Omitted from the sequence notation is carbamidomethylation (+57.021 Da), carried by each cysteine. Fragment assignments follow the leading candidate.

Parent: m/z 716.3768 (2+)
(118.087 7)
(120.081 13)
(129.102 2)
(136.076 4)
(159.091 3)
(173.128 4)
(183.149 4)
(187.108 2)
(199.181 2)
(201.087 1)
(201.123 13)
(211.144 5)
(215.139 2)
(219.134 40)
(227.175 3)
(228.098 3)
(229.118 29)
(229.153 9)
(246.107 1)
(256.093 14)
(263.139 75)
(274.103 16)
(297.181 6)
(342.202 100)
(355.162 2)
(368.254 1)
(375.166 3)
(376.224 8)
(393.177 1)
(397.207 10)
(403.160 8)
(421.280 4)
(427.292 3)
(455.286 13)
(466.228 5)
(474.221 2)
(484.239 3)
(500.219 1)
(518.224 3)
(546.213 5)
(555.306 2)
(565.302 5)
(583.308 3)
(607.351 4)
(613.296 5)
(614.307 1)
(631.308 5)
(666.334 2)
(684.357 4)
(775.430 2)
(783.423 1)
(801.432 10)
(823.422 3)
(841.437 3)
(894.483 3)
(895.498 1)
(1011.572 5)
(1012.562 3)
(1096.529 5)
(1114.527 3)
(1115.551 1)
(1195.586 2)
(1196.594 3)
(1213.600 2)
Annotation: y2 at 219.134; b3 at 274.103; b3-H2O at 256.093; Imm-F at 120.081; y2-H2O at 201.123; y8 at 801.432; internal PIGE at 397.207; b4-H2O at 403.160; y1 at 118.087; y10 at 1011.572; b6 at 631.308; b11-H2O at 1096.529; b6-H2O at 613.296; internal PLPI at 421.280; b11 at 1114.527; b8 at 841.437; b5 at 518.224; internal PIGES at 484.239; internal PIGESV at 583.308; b8-H2O at 823.422; b12-H2O 13C at 1196.594; b12-H2O at 1195.586; b12 at 1213.600; y8-H2O at 783.423; a3 at 246.107; b5-H2O at 500.219
Matches:
- DGTFPLPIGESVTV (0.99)
Modifications: none
Species: Homo sapiens
Observed mass: 1430.739 Da
Stretches of unproven order: D1-T3, P7-I8, G9-S11

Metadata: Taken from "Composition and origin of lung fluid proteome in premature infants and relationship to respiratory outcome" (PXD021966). Organism of origin: Homo sapiens. Global proteomics of tracheal aspirate and plasma from intubated extremely premature infants with lung injury, to find the composition and origin of lung fluid proteins and candidate biomarkers of later respiratory outcome. This deposit contains tracheal aspirate and plasma runs from different infants. Sample details: material: tracheal aspirate; clinical group: intubated premature infant with lung injury. Proteolysis was carried out with trypsin. The measurements used Q Exactive as the mass spectrometer and HCD for fragmentation.